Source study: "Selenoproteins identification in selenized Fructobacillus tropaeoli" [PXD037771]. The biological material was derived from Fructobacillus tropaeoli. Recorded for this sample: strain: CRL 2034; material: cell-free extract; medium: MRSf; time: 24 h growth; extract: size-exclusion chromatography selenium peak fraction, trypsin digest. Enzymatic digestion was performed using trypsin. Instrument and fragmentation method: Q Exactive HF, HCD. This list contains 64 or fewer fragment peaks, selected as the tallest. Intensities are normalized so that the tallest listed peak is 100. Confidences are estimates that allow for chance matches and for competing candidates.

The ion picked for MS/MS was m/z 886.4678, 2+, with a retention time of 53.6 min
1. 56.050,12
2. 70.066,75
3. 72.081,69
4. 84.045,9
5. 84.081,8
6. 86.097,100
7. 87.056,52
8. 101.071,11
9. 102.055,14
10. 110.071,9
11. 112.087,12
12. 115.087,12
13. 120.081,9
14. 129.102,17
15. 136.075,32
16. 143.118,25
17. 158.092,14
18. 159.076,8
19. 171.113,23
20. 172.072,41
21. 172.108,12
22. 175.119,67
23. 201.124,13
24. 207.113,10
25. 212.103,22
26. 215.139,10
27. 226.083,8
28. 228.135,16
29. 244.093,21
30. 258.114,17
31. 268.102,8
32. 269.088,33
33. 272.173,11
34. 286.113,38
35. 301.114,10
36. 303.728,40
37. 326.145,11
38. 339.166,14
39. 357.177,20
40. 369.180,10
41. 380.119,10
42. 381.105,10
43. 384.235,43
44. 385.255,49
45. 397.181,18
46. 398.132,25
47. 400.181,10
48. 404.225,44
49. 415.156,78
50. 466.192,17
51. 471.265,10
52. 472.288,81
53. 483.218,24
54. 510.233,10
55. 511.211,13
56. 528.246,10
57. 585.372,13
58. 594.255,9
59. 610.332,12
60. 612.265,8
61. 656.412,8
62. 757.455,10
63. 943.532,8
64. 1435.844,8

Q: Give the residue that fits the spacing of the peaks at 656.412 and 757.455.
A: The gap equals 101.043 and corresponds to threonine (T), which has a residue mass of 101.048.

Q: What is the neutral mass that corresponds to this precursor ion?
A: Subtract 1.00728 from the m/z and multiply the result by 2: 1770.921 Da.

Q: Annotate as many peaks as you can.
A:
175.119	y(1)
385.255	y(3)
472.288	y(4)
585.372	y(5)
656.412	y(6)
757.455	y(7)
943.532	y(9)
172.072	b(2)
286.113	b(3)
415.156	b(4)
528.246	b(5)
158.092	y(1)-17
268.102	b(3)-18
269.088	b(3)-17
398.132	b(4)-17
510.233	b(5)-18
511.211	b(5)-17
612.265	b(6)-17
87.056	a(1)
143.118	internal IG-28
171.113	internal IG
201.124	internal SI
215.139	internal LT
226.083	internal NE-18
244.093	internal NE
301.114	internal GNE
339.166	internal NEL-18
357.177	internal NEL
70.066	immonium P
84.045	immonium E-18
86.097	immonium L/I
102.055	immonium E
112.087	immonium R-17

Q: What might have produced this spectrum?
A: NGNELTSIGETAISPIR
Confidence: very likely

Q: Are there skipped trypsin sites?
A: Missed cleavages: none.

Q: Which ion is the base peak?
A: m/z 86.097 is assigned as immonium L/I, that is, the immonium ion of leucine or isoleucine.

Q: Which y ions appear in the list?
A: y1, y3, y4, y5, y6, y7 and y9.

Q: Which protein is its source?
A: Lipoprotein (FTRO_0060630, A0A3F3H418), residues 103 to 119.